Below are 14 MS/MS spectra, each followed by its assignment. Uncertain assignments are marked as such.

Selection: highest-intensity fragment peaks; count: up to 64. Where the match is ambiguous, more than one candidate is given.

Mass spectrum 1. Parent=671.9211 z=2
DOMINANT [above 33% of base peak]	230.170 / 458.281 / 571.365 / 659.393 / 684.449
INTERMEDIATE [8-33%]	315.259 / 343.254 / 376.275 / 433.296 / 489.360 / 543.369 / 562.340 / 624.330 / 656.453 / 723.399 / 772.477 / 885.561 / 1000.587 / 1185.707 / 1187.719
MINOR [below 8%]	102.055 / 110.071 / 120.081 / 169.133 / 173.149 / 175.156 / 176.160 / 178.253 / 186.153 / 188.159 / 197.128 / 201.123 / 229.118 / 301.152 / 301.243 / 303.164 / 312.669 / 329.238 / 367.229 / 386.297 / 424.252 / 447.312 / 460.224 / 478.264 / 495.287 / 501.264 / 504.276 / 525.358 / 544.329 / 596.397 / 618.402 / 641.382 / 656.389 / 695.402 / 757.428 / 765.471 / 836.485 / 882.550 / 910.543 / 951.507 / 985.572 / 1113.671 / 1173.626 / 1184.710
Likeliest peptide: [TMT6plex]-IDLLPEGK[TMT6plex] (confidence 99%)
Modified residues: a TMT 6/10/11-plex tag on the N-terminus and a TMT 6/10/11-plex tag on K8
Explained intensity: 74%
Cleavages seen: 7 of 7
Observed mass: 1341.828 Da
Identified fragments: 102.055 is imm(E); 201.123 is internal DL-CO; 229.118 is internal DL; 230.170 is intact tag; 315.259 is a1; 343.254 is b1; 376.275 is y1; 433.296 is y2; 458.281 is b2; 543.369 is a3; 544.329 is y3-H2O; 562.340 is y3; 571.365 is b3; 641.382 is y4-H2O; 656.453 is a4; 659.393 is y4; 684.449 is b4; 772.477 is y5; 882.550 is a6; 885.561 is y6; 910.543 is b6; 1000.587 is y7

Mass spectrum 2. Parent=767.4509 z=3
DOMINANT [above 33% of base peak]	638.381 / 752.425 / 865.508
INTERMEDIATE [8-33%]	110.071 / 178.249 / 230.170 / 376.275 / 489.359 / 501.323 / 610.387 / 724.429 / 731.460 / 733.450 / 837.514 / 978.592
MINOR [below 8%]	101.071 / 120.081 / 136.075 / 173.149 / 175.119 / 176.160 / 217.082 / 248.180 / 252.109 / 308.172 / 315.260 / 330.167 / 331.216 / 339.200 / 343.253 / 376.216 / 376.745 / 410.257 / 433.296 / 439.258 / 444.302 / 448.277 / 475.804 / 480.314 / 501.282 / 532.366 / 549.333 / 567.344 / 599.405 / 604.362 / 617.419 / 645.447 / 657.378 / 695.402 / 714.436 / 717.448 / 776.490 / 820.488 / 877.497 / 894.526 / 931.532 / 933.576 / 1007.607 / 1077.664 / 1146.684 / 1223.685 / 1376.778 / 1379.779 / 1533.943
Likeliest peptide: [TMT6plex]-TLGHNLLVSELYNQLK[TMT6plex] (confidence 99%)
Modified residues: a TMT 6/10/11-plex tag on the N-terminus and a TMT 6/10/11-plex tag on K16
Explained intensity: 78%
Cleavages seen: 14 of 15
Observed mass: 2299.331 Da
Identified fragments: 101.071 is imm(Q); 110.071 is imm(H); 136.075 is imm(Y); 217.082 is internal SE; 230.170 is intact tag; 252.109 is internal HN; 308.172 is internal LGH; 330.167 is internal SEL; 331.216 is b1; 376.275 is y1; 444.302 is b2; 489.359 is y2; 501.323 is b3; 599.405 is y3-H2O; 610.387 is a4; 617.419 is y3; 638.381 is b4; 657.378 is y15^3; 695.402 is b11-NH3^2; 714.436 is y4-NH3; 724.429 is a5; 731.460 is y4; 752.425 is b5; 837.514 is a6; 865.508 is b6; 877.497 is y5-NH3; 894.526 is y5; 978.592 is b7; 1007.607 is y6; 1077.664 is b8; 1146.684 is b9-H2O; 1223.685 is y8

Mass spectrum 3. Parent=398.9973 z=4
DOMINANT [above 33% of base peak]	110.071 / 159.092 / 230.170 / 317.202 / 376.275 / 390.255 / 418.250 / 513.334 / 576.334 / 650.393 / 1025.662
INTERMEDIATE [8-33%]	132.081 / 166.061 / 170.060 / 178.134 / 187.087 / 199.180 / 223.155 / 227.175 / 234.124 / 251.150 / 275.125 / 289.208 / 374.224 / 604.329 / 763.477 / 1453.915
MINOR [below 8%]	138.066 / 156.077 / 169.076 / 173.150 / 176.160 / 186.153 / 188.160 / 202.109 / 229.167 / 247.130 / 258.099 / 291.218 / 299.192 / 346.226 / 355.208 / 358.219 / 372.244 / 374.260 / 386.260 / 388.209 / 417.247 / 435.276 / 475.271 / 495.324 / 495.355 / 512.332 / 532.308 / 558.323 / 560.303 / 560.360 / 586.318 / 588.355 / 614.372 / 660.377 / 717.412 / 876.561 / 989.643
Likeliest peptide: [TMT6plex]-STWLILHHK[TMT6plex] (confidence 99%)
Modified residues: a TMT 6/10/11-plex tag on the N-terminus and a TMT 6/10/11-plex tag on K9
Explained intensity: 76%
Cleavages seen: 8 of 8
Observed mass: 1591.960 Da
Identified fragments: 110.071 is imm(H); 159.092 is imm(W); 199.180 is internal LI-CO; 223.155 is internal LH-CO; 227.175 is internal LI; 230.170 is intact tag; 247.130 is internal HH-CO; 251.150 is internal LH; 275.125 is internal HH; 289.208 is a1; 317.202 is b1; 376.275 is y1; 388.209 is internal LHH; 390.255 is a2; 418.250 is b2; 495.324 is y6^2; 513.334 is y2; 576.334 is a3; 586.318 is b3-H2O; 604.329 is b3; 650.393 is y3; 717.412 is b4; 763.477 is y4; 876.561 is y5; 989.643 is y6

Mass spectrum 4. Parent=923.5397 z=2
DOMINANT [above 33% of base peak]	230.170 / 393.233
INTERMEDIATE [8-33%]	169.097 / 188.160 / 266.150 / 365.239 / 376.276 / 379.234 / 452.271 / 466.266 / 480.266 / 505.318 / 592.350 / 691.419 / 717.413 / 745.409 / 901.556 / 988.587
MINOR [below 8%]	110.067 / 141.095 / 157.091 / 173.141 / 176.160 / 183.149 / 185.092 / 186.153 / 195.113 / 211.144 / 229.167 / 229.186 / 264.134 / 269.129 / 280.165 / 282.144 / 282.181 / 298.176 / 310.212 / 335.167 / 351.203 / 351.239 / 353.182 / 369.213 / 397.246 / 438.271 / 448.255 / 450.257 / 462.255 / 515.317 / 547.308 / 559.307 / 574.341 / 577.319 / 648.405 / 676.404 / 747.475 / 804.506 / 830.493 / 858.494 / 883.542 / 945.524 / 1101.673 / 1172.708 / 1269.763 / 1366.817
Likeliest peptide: [TMT6plex]-YSPPAISPLVSEK[TMT6plex] (confidence 99%)
Modified residues: a TMT 6/10/11-plex tag on the N-terminus and a TMT 6/10/11-plex tag on K13
Explained intensity: 84%
Cleavages seen: 12 of 12
Observed mass: 1845.065 Da
Identified fragments: 169.097 is internal PA; 183.149 is internal PL-CO; 185.092 is internal SP; 195.113 is internal PP; 211.144 is internal PL; 230.170 is intact tag; 264.134 is internal SPP-H2O; 266.150 is internal PPA; 280.165 is internal ISP-H2O; 282.144 is internal SPP; 282.181 is internal PAI; 298.176 is internal ISP; 310.212 is internal PLV; 353.182 is internal SPPA; 365.239 is a1; 369.213 is internal PAIS; 376.276 is y1; 379.234 is internal PPAI; 393.233 is b1; 397.246 is internal SPLV; 452.271 is a2; 462.255 is b2-H2O; 466.266 is internal PPAIS; 480.266 is b2; 505.318 is y2; 559.307 is b3-H2O; 574.341 is y3-H2O; 577.319 is b3; 592.350 is y3; 691.419 is y4; 717.413 is a5; 745.409 is b5; 804.506 is y5; 830.493 is a6; 858.494 is b6; 883.542 is y6-H2O; 901.556 is y6; 945.524 is b7; 988.587 is y7; 1101.673 is y8; 1172.708 is y9; 1269.763 is y10; 1366.817 is y11

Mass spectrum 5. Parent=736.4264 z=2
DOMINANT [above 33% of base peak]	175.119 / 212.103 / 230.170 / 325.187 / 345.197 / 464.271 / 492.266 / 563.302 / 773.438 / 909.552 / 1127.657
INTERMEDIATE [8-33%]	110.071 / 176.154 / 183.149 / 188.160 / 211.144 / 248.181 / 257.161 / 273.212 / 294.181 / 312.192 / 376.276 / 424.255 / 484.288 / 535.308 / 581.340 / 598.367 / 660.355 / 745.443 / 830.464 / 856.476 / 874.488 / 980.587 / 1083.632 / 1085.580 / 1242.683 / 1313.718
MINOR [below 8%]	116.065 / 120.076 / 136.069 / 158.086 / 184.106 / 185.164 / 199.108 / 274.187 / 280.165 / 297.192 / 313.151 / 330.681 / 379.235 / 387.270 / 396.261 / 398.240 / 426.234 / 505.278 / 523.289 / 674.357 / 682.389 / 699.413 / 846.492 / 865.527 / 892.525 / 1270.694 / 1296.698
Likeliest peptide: [TMT6plex]-DFAPLTPNIVR (confidence 99%)
Modified residues: a TMT 6/10/11-plex tag on the N-terminus
Explained intensity: 80%
Cleavages seen: 9 of 10
Observed mass: 1470.838 Da
Identified fragments: 175.119 is y1; 183.149 is internal PL-CO; 184.106 is internal PN-CO; 199.108 is internal TP; 211.144 is internal PL; 212.103 is internal PN; 230.170 is intact tag; 257.161 is y2-NH3; 274.187 is y2; 294.181 is internal PLT-H2O; 312.192 is internal PLT; 313.151 is internal TPN; 325.187 is internal PNI; 345.197 is b1; 387.270 is y3; 398.240 is y7-NH3^2; 424.255 is internal PNIV; 426.234 is internal LTPN; 464.271 is a2; 484.288 is y4-NH3; 492.266 is b2; 523.289 is internal PLTPN; 535.308 is a3; 563.302 is b3; 581.340 is y5-NH3; 598.367 is y5; 660.355 is b4; 682.389 is y6-NH3; 699.413 is y6; 745.443 is a5; 773.438 is b5; 846.492 is a6; 856.476 is b6-H2O; 874.488 is b6; 892.525 is y8-NH3; 909.552 is y8; 980.587 is y9; 1085.580 is b8; 1127.657 is y10

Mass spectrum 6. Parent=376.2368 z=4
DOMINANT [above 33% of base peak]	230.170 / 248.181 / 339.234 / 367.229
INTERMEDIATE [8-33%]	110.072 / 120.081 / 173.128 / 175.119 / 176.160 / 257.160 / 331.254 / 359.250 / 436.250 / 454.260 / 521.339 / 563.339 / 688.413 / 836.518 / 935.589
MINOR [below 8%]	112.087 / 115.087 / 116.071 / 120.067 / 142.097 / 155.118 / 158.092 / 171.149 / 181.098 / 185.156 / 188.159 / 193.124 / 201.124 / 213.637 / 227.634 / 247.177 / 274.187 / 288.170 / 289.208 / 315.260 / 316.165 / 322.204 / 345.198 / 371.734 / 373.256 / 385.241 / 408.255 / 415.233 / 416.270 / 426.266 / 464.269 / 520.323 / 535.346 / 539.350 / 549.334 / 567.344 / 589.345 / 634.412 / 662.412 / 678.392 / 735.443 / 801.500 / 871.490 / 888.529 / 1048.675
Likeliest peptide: [TMT6plex]-HSIDK[TMT6plex]SK[TMT6plex] (confidence 80%)
Observed mass: 1500.918 Da
Identified fragments: 110.072 is imm(H); 227.634 is b2^2; 230.170 is intact tag; 339.234 is a1; 359.250 is y1-NH3; 367.229 is b1; 371.734 is p-H2O^4; 426.266 is a2; 436.250 is b2-H2O; 454.260 is b2; 520.323 is b5^2; 539.350 is a3; 549.334 is b3-H2O; 567.344 is b3; 935.589 is y4; 1048.675 is y5

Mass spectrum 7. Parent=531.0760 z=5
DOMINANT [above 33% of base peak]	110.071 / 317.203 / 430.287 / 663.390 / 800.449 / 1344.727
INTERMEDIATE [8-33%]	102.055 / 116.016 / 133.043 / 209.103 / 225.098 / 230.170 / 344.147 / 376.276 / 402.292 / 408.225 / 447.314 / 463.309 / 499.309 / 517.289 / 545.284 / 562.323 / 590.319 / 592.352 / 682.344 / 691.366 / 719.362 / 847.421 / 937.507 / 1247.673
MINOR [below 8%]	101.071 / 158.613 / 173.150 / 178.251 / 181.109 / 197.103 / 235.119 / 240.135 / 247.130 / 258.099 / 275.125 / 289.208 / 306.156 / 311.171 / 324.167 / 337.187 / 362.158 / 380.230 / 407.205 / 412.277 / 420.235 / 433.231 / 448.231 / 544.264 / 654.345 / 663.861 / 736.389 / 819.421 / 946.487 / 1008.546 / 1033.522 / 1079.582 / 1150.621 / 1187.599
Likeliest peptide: [TMT6plex]-SLC[Carbamidomethyl]EQVSHHPPAAAHHAESK[TMT6plex] (confidence 99%)
Modified residues: a TMT 6/10/11-plex tag on the N-terminus, carbamidomethylation on C3 and a TMT 6/10/11-plex tag on K20
Explained intensity: 87%
Cleavages seen: 18 of 19
Observed mass: 2650.344 Da
Identified fragments: 101.071 is imm(Q); 102.055 is imm(E); 110.071 is imm(H); 133.043 is imm(C(cam)); 181.109 is internal AH-CO; 197.103 is internal SH-CO; 209.103 is internal AH; 225.098 is internal SH; 230.170 is intact tag; 235.119 is internal HP; 240.135 is internal PAA; 247.130 is internal HH-CO; 275.125 is internal HH; 289.208 is a1; 306.156 is internal VSH-H2O; 311.171 is internal PAAA; 317.203 is b1; 324.167 is internal VSH; 337.187 is internal PPAA; 344.147 is internal SHH-H2O; 362.158 is internal SHH; 376.276 is y1; 402.292 is a2; 408.225 is internal PPAAA; 412.277 is b2-H2O; 430.287 is b2; 448.231 is internal PAAAH; 463.309 is y2; 545.284 is internal PPAAAH; 562.323 is a3; 590.319 is b3; 592.352 is y3; 663.390 is y4; 663.861 is y11-H2O^2; 691.366 is a4; 719.362 is b4; 800.449 is y5; 819.421 is a5; 847.421 is b5; 937.507 is y6; 946.487 is b6; 1008.546 is y7; 1033.522 is b7; 1079.582 is y8; 1150.621 is y9; 1247.673 is y10; 1344.727 is y11

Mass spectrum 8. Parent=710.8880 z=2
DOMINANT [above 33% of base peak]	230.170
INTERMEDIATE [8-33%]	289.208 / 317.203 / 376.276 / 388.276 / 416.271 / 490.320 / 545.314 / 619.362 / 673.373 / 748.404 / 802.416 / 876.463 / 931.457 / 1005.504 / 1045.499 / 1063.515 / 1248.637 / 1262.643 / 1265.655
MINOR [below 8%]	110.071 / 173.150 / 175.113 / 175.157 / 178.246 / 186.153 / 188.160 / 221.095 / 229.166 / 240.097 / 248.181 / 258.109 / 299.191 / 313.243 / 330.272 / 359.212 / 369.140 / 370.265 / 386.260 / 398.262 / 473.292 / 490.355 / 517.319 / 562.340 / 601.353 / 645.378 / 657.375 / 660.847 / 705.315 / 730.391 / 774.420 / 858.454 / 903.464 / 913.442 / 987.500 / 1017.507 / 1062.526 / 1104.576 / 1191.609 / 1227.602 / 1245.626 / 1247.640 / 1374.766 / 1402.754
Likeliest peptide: [TMT6plex]-SVEQEENK[TMT6plex] (confidence 99%)
Modified residues: a TMT 6/10/11-plex tag on the N-terminus and a TMT 6/10/11-plex tag on K8
Explained intensity: 76%
Cleavages seen: 7 of 7
Observed mass: 1419.761 Da
Identified fragments: 230.170 is intact tag; 240.097 is internal EQ-H2O; 258.109 is internal EQ; 289.208 is a1; 317.203 is b1; 376.276 is y1; 388.276 is a2; 398.262 is b2-H2O; 416.271 is b2; 473.292 is y2-NH3; 490.320 is y2; 517.319 is a3; 545.314 is b3; 601.353 is y3-H2O; 619.362 is y3; 645.378 is a4; 673.373 is b4; 730.391 is y4-H2O; 748.404 is y4; 774.420 is a5; 802.416 is b5; 858.454 is y5-H2O; 876.463 is y5; 903.464 is a6; 913.442 is b6-H2O; 931.457 is b6; 987.500 is y6-H2O; 1005.504 is y6; 1017.507 is a7; 1045.499 is b7; 1104.576 is y7

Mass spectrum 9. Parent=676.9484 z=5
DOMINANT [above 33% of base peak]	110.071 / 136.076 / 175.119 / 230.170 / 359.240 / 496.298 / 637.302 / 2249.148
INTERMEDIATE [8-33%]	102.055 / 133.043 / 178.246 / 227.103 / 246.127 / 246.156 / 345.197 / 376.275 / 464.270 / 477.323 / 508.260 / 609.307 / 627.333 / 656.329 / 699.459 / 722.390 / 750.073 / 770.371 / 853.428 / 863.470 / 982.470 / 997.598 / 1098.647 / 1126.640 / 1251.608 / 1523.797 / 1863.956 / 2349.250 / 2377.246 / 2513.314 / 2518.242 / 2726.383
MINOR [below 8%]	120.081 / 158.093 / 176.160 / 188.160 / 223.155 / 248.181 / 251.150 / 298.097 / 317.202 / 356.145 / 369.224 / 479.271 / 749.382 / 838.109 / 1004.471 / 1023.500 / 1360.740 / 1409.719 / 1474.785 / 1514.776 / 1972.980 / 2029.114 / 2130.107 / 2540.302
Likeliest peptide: [TMT6plex]-DYELLC[Carbamidomethyl]LDGTRK[TMT6plex]PVEEYANC[Carbamidomethyl]HLAR (confidence 99%)
Modified residues: a TMT 6/10/11-plex tag on the N-terminus, carbamidomethylation on C6, a TMT 6/10/11-plex tag on K12 and carbamidomethylation on C20
Explained intensity: 64%
Cleavages seen: 15 of 23
Observed mass: 3379.706 Da
Identified fragments: 102.055 is imm(E); 110.071 is imm(H); 133.043 is imm(C(cam)); 136.076 is imm(Y); 158.093 is y1-NH3; 175.119 is y1; 223.155 is internal HL-CO; 230.170 is intact tag; 246.156 is y2; 251.150 is internal HL; 298.097 is internal C[Carbamidomethyl]H; 317.202 is a1; 345.197 is b1; 359.240 is y3; 479.271 is y4-NH3; 496.298 is y4; 508.260 is b2; 609.307 is a3; 637.302 is b3; 656.329 is y5; 750.073 is b15^3; 770.371 is y6; 863.470 is b5; 1004.471 is y8; 1023.500 is b6; 1251.608 is b8; 2130.107 is y16; 2349.250 is a16; 2377.246 is b16; 2518.242 is y19; 2540.302 is b17; 2726.383 is y21-H2O

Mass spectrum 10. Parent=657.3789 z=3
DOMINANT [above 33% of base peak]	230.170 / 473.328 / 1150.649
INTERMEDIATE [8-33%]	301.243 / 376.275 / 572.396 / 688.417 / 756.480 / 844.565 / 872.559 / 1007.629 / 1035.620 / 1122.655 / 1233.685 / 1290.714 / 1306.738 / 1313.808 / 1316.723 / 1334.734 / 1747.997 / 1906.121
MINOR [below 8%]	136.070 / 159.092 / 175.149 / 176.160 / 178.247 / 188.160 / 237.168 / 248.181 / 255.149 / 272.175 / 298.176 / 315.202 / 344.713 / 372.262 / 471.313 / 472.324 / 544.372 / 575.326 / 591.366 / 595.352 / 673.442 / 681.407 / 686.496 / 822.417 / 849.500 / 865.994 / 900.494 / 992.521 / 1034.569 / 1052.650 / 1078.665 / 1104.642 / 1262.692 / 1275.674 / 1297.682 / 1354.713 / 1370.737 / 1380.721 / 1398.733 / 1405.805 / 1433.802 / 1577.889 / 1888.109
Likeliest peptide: [TMT6plex]-VK[TMT6plex]GEYDM[Oxidation]TVPK[TMT6plex] (confidence 99%)
Modified residues: a TMT 6/10/11-plex tag on the N-terminus, a TMT 6/10/11-plex tag on K2, oxidation on M7 and a TMT 6/10/11-plex tag on K11
Explained intensity: 70%
Cleavages seen: 9 of 10
Observed mass: 1969.115 Da
Identified fragments: 230.170 is intact tag; 237.168 is y2^2; 298.176 is internal TVP; 301.243 is a1; 372.262 is b3^2; 376.275 is y1; 473.328 is y2; 572.396 is y3; 673.442 is y4; 686.496 is b2; 756.480 is y5-CH4SO; 844.565 is a4; 872.559 is b4; 1007.629 is a5; 1034.569 is y7-CH4SO; 1035.620 is b5; 1122.655 is a6; 1150.649 is b6; 1233.685 is b7-CH4SO; 1297.682 is b7; 1334.734 is b8-CH4SO; 1370.737 is a8; 1380.721 is b8-H2O; 1398.733 is b8; 1433.802 is b9-CH4SO; 1577.889 is y10-CH4SO

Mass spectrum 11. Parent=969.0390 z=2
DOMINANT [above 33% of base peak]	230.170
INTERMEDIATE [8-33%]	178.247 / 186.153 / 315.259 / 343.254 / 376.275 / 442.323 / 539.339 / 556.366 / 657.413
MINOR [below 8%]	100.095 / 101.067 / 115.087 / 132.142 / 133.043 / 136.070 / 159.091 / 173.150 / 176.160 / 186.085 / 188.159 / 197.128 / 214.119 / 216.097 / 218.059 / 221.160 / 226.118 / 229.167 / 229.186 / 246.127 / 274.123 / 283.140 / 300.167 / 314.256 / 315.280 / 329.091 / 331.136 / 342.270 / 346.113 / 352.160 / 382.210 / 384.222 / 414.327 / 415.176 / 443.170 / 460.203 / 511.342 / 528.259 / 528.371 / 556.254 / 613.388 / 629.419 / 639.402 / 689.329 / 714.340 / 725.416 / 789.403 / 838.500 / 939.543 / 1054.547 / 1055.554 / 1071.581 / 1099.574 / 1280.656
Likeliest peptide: [TMT6plex]-IVNTPQGC[Carbamidomethyl]LWYK[TMT6plex] (confidence 99%)
Modified residues: a TMT 6/10/11-plex tag on the N-terminus, carbamidomethylation on C8 and a TMT 6/10/11-plex tag on K12
Explained intensity: 77%
Cleavages seen: 10 of 11
Observed mass: 1936.063 Da
Identified fragments: 133.043 is imm(C(cam)); 159.091 is imm(W); 186.085 is internal QG; 214.119 is internal VN; 216.097 is internal NT; 218.059 is internal GC[Carbamidomethyl]; 226.118 is internal PQ; 230.170 is intact tag; 246.127 is internal C[Carbamidomethyl]L-CO; 274.123 is internal C[Carbamidomethyl]L; 283.140 is internal PQG; 315.259 is a1; 343.254 is b1; 376.275 is y1; 414.327 is a2; 442.323 is b2; 443.170 is internal PQGC[Carbamidomethyl]; 460.203 is internal C[Carbamidomethyl]LW; 528.371 is a3; 539.339 is y2; 556.254 is internal PQGC[Carbamidomethyl]L; 556.366 is b3; 629.419 is a4; 639.402 is b4-H2O; 657.413 is b4; 725.416 is y3; 789.403 is y11-NH3^2; 838.500 is y4; 939.543 is b7; 1055.554 is y6; 1071.581 is a8; 1099.574 is b8; 1280.656 is y8

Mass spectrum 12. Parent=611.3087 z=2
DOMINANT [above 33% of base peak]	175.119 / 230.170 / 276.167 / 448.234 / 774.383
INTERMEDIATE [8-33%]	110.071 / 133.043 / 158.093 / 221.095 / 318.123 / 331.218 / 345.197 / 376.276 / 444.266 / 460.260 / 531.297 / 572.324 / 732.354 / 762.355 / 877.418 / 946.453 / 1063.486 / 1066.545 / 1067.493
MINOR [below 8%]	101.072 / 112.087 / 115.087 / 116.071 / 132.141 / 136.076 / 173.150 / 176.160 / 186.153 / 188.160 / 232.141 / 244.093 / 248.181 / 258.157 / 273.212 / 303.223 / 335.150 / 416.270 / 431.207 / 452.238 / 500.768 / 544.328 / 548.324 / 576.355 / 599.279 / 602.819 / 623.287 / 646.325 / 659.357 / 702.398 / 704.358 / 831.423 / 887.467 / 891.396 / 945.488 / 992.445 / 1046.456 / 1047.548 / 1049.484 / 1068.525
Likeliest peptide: [TMT6plex]-TEAQDLC[Carbamidomethyl]R (confidence 99%)
Modified residues: a TMT 6/10/11-plex tag on the N-terminus and carbamidomethylation on C7
Explained intensity: 43%
Cleavages seen: 7 of 7
Observed mass: 1220.603 Da
Identified fragments: 101.072 is imm(Q); 112.087 is imm(R-NH3); 133.043 is imm(C(cam)); 158.093 is y1-NH3; 175.119 is y1; 230.170 is intact tag; 303.223 is a1; 318.123 is y2-NH3; 331.218 is b1; 335.150 is y2; 431.207 is y3-NH3; 448.234 is y3; 460.260 is b2; 531.297 is b3; 659.357 is b4; 762.355 is y6; 774.383 is b5; 887.467 is b6; 891.396 is y7

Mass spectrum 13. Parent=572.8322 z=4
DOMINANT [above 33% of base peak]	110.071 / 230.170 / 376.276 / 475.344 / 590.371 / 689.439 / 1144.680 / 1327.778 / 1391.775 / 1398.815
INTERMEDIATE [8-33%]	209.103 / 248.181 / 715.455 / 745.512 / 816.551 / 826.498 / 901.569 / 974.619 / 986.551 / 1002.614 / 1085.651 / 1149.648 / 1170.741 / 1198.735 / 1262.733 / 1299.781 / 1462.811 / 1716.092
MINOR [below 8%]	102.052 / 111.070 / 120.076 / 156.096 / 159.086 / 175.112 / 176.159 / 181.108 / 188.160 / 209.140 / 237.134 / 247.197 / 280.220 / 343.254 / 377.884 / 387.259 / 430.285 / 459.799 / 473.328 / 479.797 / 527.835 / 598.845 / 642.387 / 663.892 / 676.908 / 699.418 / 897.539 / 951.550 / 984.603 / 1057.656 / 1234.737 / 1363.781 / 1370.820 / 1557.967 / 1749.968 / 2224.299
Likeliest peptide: [TMT6plex]-K[TMT6plex]WQTM[Oxidation]IEAHVDVK[TMT6plex] (confidence 99%)
Modified residues: a TMT 6/10/11-plex tag on the N-terminus, a TMT 6/10/11-plex tag on K1, oxidation on M5 and a TMT 6/10/11-plex tag on K13
Explained intensity: 74%
Cleavages seen: 11 of 12
Observed mass: 2287.300 Da
Identified fragments: 110.071 is imm(H); 181.108 is internal AH-CO; 209.103 is internal AH; 209.140 is internal HV-CO; 230.170 is intact tag; 237.134 is internal HV; 376.276 is y1; 387.259 is b2^2; 475.344 is y2; 590.371 is y3; 689.439 is y4; 745.512 is a2; 826.498 is y5; 897.539 is y6; 901.569 is b3; 974.619 is a4; 984.603 is b4-H2O; 1002.614 is b4; 1085.651 is b5-CH4SO; 1149.648 is b5; 1198.735 is b6-CH4SO; 1234.737 is a6; 1262.733 is b6; 1327.778 is b7-CH4SO; 1363.781 is a7; 1391.775 is b7; 1398.815 is b8-CH4SO; 1462.811 is b8; 1749.968 is b11-CH4SO

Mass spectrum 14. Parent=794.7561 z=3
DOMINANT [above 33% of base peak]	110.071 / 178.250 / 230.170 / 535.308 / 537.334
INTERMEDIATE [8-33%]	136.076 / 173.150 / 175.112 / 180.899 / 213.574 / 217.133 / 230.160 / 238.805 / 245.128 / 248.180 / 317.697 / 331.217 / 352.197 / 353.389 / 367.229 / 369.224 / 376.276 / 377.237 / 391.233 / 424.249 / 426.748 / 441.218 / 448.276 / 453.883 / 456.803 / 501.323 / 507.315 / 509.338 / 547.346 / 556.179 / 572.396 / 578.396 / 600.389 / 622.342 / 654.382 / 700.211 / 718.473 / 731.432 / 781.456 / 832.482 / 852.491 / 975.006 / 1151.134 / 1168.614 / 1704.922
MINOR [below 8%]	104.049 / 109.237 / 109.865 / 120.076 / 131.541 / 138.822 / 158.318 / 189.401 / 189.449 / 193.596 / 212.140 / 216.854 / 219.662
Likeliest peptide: [TMT6plex]-HGIPFALATSSGSASFDMK[TMT6plex] (confidence 99%)
Modified residues: a TMT 6/10/11-plex tag on the N-terminus and a TMT 6/10/11-plex tag on K19
Explained intensity: 38%
Cleavages seen: 9 of 18
Observed mass: 2381.246 Da
Identified fragments: 110.071 is imm(H); 230.170 is intact tag; 317.697 is b4^2; 367.229 is b1; 376.276 is y1; 391.233 is b5^2; 424.249 is b2; 426.748 is b6^2; 507.315 is y2; 509.338 is a3; 537.334 is b3; 622.342 is y3; 781.456 is b5; 852.491 is b6

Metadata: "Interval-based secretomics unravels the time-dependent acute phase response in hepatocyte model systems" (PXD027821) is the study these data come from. Taxon: Homo sapiens. The peptides result from digestion with trypsin. Data acquired on Q Exactive.